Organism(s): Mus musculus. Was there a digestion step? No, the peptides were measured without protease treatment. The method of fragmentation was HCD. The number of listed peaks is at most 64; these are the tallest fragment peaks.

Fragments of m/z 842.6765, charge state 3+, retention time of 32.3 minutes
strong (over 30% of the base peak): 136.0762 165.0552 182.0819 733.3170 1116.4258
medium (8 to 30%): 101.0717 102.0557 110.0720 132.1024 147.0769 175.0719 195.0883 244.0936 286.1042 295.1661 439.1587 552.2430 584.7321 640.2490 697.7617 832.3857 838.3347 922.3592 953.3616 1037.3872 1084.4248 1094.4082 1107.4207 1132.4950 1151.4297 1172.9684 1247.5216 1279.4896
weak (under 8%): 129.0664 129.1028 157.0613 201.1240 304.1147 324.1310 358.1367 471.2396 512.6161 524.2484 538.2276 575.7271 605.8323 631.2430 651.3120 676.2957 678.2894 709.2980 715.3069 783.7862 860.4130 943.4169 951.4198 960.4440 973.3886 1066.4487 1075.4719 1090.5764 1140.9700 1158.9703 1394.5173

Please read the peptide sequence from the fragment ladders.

A neutral mass of 2525.008 Da follows from the precursor at m/z 842.6765 with charge 3+.

y ladder, starting at 19.018 for water plus a proton, read from the C-terminus:
y1 182.0819: +163.0641 = Y
y2 295.1661: +113.0842 = L/I
y ion 676.2957: +381.1296 = an unassigned stretch
y ion 733.3170: +57.0213 = G
y ion 832.3857: +99.0687 = V
y ion 960.4440: +128.0583 = Q
y ion 1075.4719: +115.0279 = D
y ion 1132.4950: +57.0231 = G
y ion 1247.5216: +115.0266 = D
From: last y ion; to: whole peptide (MH+); difference: 1278.49 = an unassigned stretch

Reading from the N-terminal end, the b series starts at a proton (1.007):
b2 175.0719: +174.0646 = a gap, perhaps A + C, or S + S
b3 304.1147: +129.0428 = E
b ion 678.2894: +374.1747 = an unassigned stretch
b ion 922.3592: +244.0698 = a gap, perhaps D + E, or M(+15.99) + P
b ion 1037.3872: +115.0280 = D
b ion 1094.4082: +57.0210 = G
b ion 1151.4297: +57.0215 = G
b ion 1279.4896: +128.0599 = Q
b ion 1394.5173: +115.0277 = D

The steps fix [174.0646]E[374.1747][244.0698]DGGQDGDQVG[381.1296]LY, where a mass stands for residues that they leave open. L is written for L/I.

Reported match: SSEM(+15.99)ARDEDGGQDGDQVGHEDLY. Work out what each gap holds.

174.0646 = SS (calculated 174.064)
374.1747 = M(+15.99)AR (calculated 374.174)
244.0698 = DE (calculated 244.070)
381.1296 = HED (calculated 381.128)
Calculated mass 2524.988 Da; observed 2525.008 Da.

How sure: 99%
What each peak is:
mz,ion
101.0717,immonium Q
102.0557,immonium E
110.0720,immonium H
136.0762,immonium Y
147.0769,a2
157.0613,b2-18
175.0719,b2
182.0819,y1
195.0883,int(GH)
244.0936,int(QD)
286.1042,b3-18
295.1661,y2
304.1147,b3
324.1310,int(GHE)
358.1367,int(DGGQ)
439.1587,int(GHED)
631.2430,b12-18^2+
640.2490,b12^2+
676.2957,y5
678.2894,b6
697.7617,b13^2+
715.3069,y6-18
733.3170,y6
783.7862,b15^2+
832.3857,y7
922.3592,b8
943.4169,y8-17
960.4440,y8
973.3886,b9-64
1037.3872,b9
1075.4719,y9
1094.4082,b10
1107.4207,b21-18^2+
1116.4258,b21^2+
1132.4950,y10
1151.4297,b11
1172.9684,b22^2+
1247.5216,y11
1279.4896,b12
1394.5173,b13